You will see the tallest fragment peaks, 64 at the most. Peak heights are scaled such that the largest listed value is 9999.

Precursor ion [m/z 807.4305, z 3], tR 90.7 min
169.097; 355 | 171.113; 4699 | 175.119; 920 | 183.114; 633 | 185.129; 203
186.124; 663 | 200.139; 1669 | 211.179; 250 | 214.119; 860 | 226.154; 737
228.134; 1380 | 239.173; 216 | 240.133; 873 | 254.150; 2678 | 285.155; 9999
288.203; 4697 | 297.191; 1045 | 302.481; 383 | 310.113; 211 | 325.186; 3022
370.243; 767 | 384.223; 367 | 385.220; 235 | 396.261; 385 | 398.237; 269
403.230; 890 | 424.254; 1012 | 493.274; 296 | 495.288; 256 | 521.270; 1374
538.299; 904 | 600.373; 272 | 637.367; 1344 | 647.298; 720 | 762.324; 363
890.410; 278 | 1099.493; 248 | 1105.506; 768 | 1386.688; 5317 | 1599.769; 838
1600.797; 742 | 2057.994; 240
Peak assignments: 175.12 y1, 288.20 y2, 403.23 y3, 647.30 y5, 762.32 y6, 890.41 y7, 1105.51 y9, 1386.69 y12, 1599.77 y14, 171.11 b2, 285.16 b3, 398.24 b4, 495.29 b5, 385.22 y3-H2O, 370.24 a4, 169.10 int PA, 185.13 int AL, 186.12 int VN-CO, 200.14 int IN-CO, 214.12 int VN, 228.13 int IN, 254.15 int PGV, 325.19 int NLP, 384.22 int VAVN, 424.25 int PGVAV, 538.30 int PGVAVN
Best candidate: GINLPGVAVNVPALSQKDEDDLR - 0.99
PTMs: none
Calculated mass: 2419.2707 Da
Precursor error: -0.4 ppm
Share of listed intensity explained: 83%
Bond coverage: 13 of 22
Order not fixed by the main ion series: G1-I2, G6-V9, N10-V11, P12-L14, S15-Q16, E19-D20

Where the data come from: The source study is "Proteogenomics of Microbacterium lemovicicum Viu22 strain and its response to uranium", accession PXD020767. Source species: Microbacterium sp. LEw-1055. The protease used was trypsin. The mass spectrometer was Q Exactive HF.